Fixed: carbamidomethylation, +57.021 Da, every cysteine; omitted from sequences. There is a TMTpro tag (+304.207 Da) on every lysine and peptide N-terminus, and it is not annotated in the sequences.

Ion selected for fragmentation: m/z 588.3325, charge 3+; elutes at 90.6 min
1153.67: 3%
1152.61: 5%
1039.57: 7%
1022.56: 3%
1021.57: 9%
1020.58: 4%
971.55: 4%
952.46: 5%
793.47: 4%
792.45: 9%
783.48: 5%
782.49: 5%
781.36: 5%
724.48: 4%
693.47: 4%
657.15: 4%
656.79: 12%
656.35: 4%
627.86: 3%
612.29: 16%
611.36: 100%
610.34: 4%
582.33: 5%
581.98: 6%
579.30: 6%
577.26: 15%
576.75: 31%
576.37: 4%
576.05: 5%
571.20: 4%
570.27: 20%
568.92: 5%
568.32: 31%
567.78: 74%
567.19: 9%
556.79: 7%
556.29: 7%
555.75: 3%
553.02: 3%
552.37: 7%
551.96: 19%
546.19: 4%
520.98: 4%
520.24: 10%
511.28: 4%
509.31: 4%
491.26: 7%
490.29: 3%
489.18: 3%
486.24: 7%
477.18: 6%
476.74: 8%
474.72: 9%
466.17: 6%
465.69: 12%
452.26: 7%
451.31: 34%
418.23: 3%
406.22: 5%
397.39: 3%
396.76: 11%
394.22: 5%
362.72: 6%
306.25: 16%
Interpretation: IQFVCSLCK - 0.99
Formula: C66[13C]14H133N15[15N]4O20S2; Explained intensity: 58%; Cleavages seen: 7 of 8; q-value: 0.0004; Source protein: A-kinase anchor protein 8-like (AKAP8L, Q9ULX6); Location: 387-395; Order not fixed by the main ion series: Q2-F3
Peak assignments: 306.25 -> y2^2+, 396.76 -> b4^2+, 406.22 -> y4^2+, 418.23 -> b1, 451.31 -> y1, 452.26 -> y1 M+1, 476.74 -> b5^2+, 486.24 -> y5^2+, 520.24 -> b6^2+, 567.78 -> b7-H2O^2+, 576.75 -> b7^2+, 611.36 -> y2, 612.29 -> y2 M+1, 656.79 -> b8^2+, 693.47 -> b3, 724.48 -> y3, 792.45 -> b4, 952.46 -> b5, 971.55 -> y5, 1021.57 -> b6-H2O, 1039.57 -> b6, 1152.61 -> b7, 1153.67 -> b7 M+1

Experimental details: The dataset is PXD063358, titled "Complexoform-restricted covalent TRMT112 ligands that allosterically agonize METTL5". The material is from Homo sapiens. Chemical proteomic (activity-based protein profiling) study of bicyclopyrrolidine acrylamide stereoprobes to find proteins they engage stereoselectively in human cancer cells, leading to a TRMT112 ligand that acts only in the METTL5 complex. These runs are fractions of one TMT multiplex from protein-directed ABPP in Ramos cells pretreated with non-alkyne competitors or DMSO and then with stereomatched alkyne probes. The digest was prepared with trypsin. The experiment used CID for fragmentation. The fragment scans are low resolution (about ±0.5 m/z).